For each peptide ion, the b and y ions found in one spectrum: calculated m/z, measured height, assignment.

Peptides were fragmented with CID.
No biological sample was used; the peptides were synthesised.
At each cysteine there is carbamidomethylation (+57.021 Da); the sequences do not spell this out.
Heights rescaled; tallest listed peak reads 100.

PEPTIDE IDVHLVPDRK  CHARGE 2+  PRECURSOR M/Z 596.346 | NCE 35
(303.21 : 12) "y2"
(387.73 : 4) "b7^2"
(418.24 : 6) "y3"
(432.76 : 23) "y7^2"
(465.25 : 15) "b4"
(482.29 : 100) "y8^2"
(515.29 : 45) "y4"
(523.29 : 6) "b9^2"
(539.80 : 7) "y9^2"
(578.33 : 40) "b5"
(614.36 : 37) "y5"
(677.40 : 36) "b6"
(727.45 : 30) "y6"
(864.51 : 6) "y7"
(889.48 : 12) "b8"
(1045.58 : 2) "b9"

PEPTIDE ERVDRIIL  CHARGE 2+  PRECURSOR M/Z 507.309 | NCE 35
(245.19 : 3) "y2"
(286.15 : 4) "b2"
(328.68 : 15) "b5^2"
(385.22 : 10) "b3"
(441.76 : 29) "b7^2"
(442.79 : 100) "y7^2"
(500.25 : 17) "b4"
(514.37 : 15) "y4"
(629.40 : 2) "y5"
(728.47 : 10) "y6"

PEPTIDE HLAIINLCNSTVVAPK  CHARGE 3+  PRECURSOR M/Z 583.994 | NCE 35
(244.17 : 24) "y2"
(251.15 : 2) "b2"
(274.68 : 2) "b5^2"
(315.20 : 40) "y3"
(322.19 : 1) "b3"
(331.70 : 6) "b6^2"
(388.24 : 46) "b7^2"
(408.23 : 5) "y8^2"
(414.27 : 17) "y4"
(435.27 : 11) "b4"
(468.26 : 27) "b8^2"
(488.25 : 20) "y9^2"
(513.34 : 12) "y5"
(525.28 : 16) "b9^2"
(544.79 : 23) "y10^2"
(548.36 : 18) "b5"
(568.80 : 36) "b10^2"
(601.81 : 12) "y11^2"
(614.39 : 19) "y6"
(619.32 : 5) "b11^2"
(658.36 : 5) "y12^2"
(662.40 : 59) "b6"
(668.86 : 16) "b12^2"
(701.42 : 30) "y7"
(718.39 : 100) "b13^2"
(750.42 : 2) "y14^2"
(753.91 : 95) "b14^2"
(775.48 : 26) "b7"
(802.43 : 2) "b15^2"
(815.46 : 59) "y8"
(935.51 : 9) "b8"
(975.49 : 22) "y9"
(1088.58 : 2) "y10"

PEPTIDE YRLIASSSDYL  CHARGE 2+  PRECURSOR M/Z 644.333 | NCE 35
(295.17 : 17) "y2"
(320.17 : 7) "b2"
(410.19 : 2) "y3"
(433.26 : 5) "b3"
(497.22 : 17) "y4"
(546.34 : 42) "b4"
(578.79 : 100) "b10^2"
(584.26 : 11) "y5"
(617.38 : 43) "b5"
(671.29 : 16) "y6"
(704.41 : 25) "b6"
(742.33 : 24) "y7"
(791.44 : 15) "b7"
(855.41 : 3) "y8"
(878.47 : 11) "b8"
(968.49 : 7) "y9"
(993.50 : 62) "b9"
(1156.56 : 20) "b10"

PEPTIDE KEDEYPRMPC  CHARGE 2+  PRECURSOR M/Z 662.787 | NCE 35
(258.14 : 12) "b2"
(276.10 : 39) "y2"
(373.17 : 26) "b3"
(407.14 : 15) "y3"
(459.72 : 2) "b7^2"
(502.21 : 14) "b4"
(525.24 : 5) "b8^2"
(563.24 : 15) "y4"
(573.77 : 12) "b9^2"
(598.74 : 1) "y9^2"
(762.33 : 4) "b6"
(823.36 : 100) "y6"
(918.43 : 12) "b7"
(952.40 : 70) "y7"
(1049.47 : 33) "b8"
(1067.43 : 95) "y8"
(1196.47 : 84) "y9"

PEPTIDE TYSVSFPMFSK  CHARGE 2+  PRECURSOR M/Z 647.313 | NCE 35
(234.14 : 3) "y2"
(265.12 : 26) "b2"
(352.15 : 6) "b3"
(381.21 : 4) "y3"
(451.22 : 5) "b4"
(512.25 : 2) "y4"
(515.26 : 4) "y9^2"
(538.25 : 6) "b5"
(596.79 : 3) "y10^2"
(609.31 : 39) "y5"
(685.32 : 5) "b6"
(756.37 : 35) "y6"
(843.41 : 74) "y7"
(913.41 : 1) "b8"
(942.48 : 18) "y8"
(1029.51 : 100) "y9"
(1060.48 : 3) "b9"
(1147.51 : 2) "b10"